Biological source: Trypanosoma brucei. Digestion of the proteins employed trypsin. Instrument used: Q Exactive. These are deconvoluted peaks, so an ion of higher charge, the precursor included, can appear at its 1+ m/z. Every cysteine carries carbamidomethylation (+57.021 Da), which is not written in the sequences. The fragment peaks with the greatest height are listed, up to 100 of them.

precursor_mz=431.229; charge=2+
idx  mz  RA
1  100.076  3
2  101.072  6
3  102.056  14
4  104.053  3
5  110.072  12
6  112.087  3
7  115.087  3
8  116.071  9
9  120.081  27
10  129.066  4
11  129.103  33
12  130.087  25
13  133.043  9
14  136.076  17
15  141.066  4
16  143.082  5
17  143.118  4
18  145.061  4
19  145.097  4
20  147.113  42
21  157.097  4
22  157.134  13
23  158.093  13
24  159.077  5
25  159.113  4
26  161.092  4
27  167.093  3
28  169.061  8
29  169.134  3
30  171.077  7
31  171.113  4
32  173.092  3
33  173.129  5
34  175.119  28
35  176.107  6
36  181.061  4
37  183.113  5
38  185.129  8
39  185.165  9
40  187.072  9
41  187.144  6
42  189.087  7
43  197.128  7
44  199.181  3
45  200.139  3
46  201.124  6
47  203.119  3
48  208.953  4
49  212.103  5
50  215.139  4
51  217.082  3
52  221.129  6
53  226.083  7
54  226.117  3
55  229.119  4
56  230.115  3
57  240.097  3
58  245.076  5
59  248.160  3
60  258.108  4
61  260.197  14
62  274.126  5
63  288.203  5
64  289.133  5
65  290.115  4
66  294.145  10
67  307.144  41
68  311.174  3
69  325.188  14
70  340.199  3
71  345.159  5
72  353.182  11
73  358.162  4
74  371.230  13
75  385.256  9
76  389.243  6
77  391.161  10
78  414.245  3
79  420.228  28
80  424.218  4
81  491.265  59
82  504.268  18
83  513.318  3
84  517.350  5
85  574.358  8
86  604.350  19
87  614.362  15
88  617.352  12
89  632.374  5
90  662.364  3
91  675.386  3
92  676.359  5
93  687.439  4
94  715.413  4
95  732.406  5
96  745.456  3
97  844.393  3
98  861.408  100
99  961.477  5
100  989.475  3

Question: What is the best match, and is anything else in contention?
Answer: EGALALCK
ID confidence: 0.90
Next best: EGAIALCK (confidence 0.10)
These differ only by I and L, which have the same mass.

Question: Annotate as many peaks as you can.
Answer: 102.056 -> a_1, 129.103 -> y_1-H2O, 130.087 -> y_1-NH3, 133.043 -> C(cam) immonium, 147.113 -> y_1, 159.077 -> a_2, 169.061 -> b_2-H2O, 187.072 -> b_2, 230.115 -> a_3, 240.097 -> b_3-H2O, 258.108 -> b_3, 289.133 -> y_2-H2O, 290.115 -> y_2-NH3, 307.144 -> y_2, 345.159 -> internal-ALC, 353.182 -> b_4-H2O, 420.228 -> y_3, 424.218 -> b_5-H2O, 491.265 -> y_4, 604.350 -> y_5, 675.386 -> y_6, 732.406 -> y_7